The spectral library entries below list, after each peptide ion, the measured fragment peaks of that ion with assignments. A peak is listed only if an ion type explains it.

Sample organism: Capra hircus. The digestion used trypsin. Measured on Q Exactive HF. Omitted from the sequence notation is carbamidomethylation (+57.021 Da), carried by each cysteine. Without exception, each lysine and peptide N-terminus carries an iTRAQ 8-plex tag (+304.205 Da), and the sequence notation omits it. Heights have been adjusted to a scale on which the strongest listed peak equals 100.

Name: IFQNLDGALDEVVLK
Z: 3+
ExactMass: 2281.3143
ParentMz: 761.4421
moz: [101.071,102.055,145.061,173.056,201.124,217.082,229.119,244.092,245.076,276.134,300.155,305.209,344.146,357.177,358.162,390.178,390.298,418.294,451.314,537.368,564.398,565.364,663.467,665.429,693.418,779.468,807.463,920.548,1035.570,1092.601,1163.636]
RelativeIntensity: [5.5,10.1,7.0,6.6,7.6,7.3,22.7,14.6,30.6,5.9,6.8,26.6,9.9,4.9,7.5,7.4,7.8,100.0,87.4,6.9,72.2,34.5,41.9,4.7,32.5,8.0,63.4,30.9,10.7,15.7,22.9]
assignment: ["Q immonium","E immonium","int(DG-CO)","int(DG)","int(LD-CO)","int(DE-CO)","int(LD)","int(DGA)","int(DE)","int(FQ)","int(ALD)","whole tag","int(DEV)","int(LDGA)","int(LDE)","int(FQN)","a1","b1","y1","a2","y2","b2","y3","a3","b3","a4","b4","b5","b6","b7","b8"]
Posterior probability: 99%

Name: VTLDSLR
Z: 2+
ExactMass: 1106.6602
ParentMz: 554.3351
moz: [112.087,158.092,175.119,271.177,288.203,330.168,358.211,375.235,376.286,404.277,473.234,487.314,490.262,505.325,603.346,618.409,704.394,715.425,733.436,802.457,820.468]
RelativeIntensity: [13.2,29.4,100.0,12.2,7.7,8.0,13.8,97.5,9.2,41.2,8.3,11.2,18.0,30.0,18.4,13.3,48.1,23.0,37.1,8.6,10.2]
assignment: ["R-NH3 immonium","y1-NH3","y1","y2-NH3","y2","int(TLD)","y3-NH3","y3","a1","b1","y4-NH3","b2-H2O","y4","b2","y5","b3","y6","b4-H2O","b4","b5-H2O","b5"]
Posterior probability: 99%

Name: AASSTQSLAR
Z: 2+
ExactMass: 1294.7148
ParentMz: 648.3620
moz: [101.071,112.087,158.092,175.119,229.129,246.156,299.135,317.146,342.214,348.250,359.240,376.245,446.273,447.282,534.316,557.306,574.332,603.335,621.347,675.380,704.380,722.394,762.411,832.434,849.443,902.469,919.474,920.480,937.484]
RelativeIntensity: [9.9,12.0,16.5,90.6,20.1,10.8,10.5,7.0,6.6,11.3,9.8,84.8,16.1,25.2,11.9,7.1,13.6,8.6,10.9,16.4,9.1,10.3,25.3,5.9,48.5,10.4,18.5,100.0,17.8]
assignment: ["Q immonium","R-NH3 immonium","y1-NH3","y1","y2-NH3","y2","int(STQ-H2O)","int(STQ)","y3-NH3","a1","y3","b1","y4","b2","b3","y5-NH3","y5","b4-H2O","b4","y6","b5-H2O","b5","y7","b6-H2O","y8","y9-H2O","b7-H2O","y9","b7"]
Posterior probability: 99%

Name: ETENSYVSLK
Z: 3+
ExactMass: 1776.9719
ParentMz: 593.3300
moz: [102.055,136.076,434.255,451.318,535.296,564.403,651.439,664.350,778.385,847.401,865.429]
RelativeIntensity: [24.8,100.0,9.8,39.9,6.2,8.0,11.3,14.8,11.0,17.1,15.4]
assignment: ["E immonium","Y immonium","b1","y1","b2","y2","y3","b3","b4","b5-H2O","b5"]
Posterior probability: 99%

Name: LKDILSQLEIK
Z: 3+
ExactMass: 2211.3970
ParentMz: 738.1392
moz: [305.209,418.294,451.312,483.311,539.854,564.399,596.402,703.945]
RelativeIntensity: [33.4,23.3,39.0,100.0,18.4,21.6,15.0,22.9]
assignment: ["whole tag","b1","y1","b3²⁺","b4²⁺","y2","b5²⁺","b7²⁺"]
Posterior probability: 99%